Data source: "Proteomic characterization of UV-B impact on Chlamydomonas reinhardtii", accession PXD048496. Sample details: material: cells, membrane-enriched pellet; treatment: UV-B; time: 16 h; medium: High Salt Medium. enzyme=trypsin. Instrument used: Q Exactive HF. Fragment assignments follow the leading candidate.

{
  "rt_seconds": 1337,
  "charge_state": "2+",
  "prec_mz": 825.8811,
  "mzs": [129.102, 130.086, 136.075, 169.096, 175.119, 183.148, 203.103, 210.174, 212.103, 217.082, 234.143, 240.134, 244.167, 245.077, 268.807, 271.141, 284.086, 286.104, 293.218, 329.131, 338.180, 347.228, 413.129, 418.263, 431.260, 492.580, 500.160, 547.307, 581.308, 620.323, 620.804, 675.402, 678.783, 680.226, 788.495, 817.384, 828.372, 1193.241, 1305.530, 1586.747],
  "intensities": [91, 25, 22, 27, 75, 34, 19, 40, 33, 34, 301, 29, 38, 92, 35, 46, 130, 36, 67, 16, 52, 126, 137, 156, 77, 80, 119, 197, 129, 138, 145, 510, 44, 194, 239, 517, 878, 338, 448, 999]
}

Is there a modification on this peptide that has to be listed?
Yes. What should be reported: cyclisation to pyroglutamate on the N-terminus and oxidation on M8.

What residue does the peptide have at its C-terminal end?
Lysine, written K.

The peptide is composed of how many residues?
Number of residues: 15.

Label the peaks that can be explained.
* 234.143 = y2
* 347.228 = y3
* 418.263 = y4
* 547.307 = y5
* 675.402 = y6
* 284.086 = b3
* 413.129 = b4
* 500.160 = b5
* 129.102 = y1-H2O
* 130.086 = y1-NH3

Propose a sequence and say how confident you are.
(-17.03)-QGDESTDM(+15.99)IKEAISK (prob. 99%)

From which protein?
Uncharacterized protein (CHLRE_12g534600v5, A8IVN6), residues 50 to 64.

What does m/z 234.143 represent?
m/z 234.143: y2, the last 2 residues (SK), charge 1+.

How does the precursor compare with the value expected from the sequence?
The m/z calculates to 825.8800, so the error is +1.3 ppm.

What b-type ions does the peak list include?
b3, b4 and b5.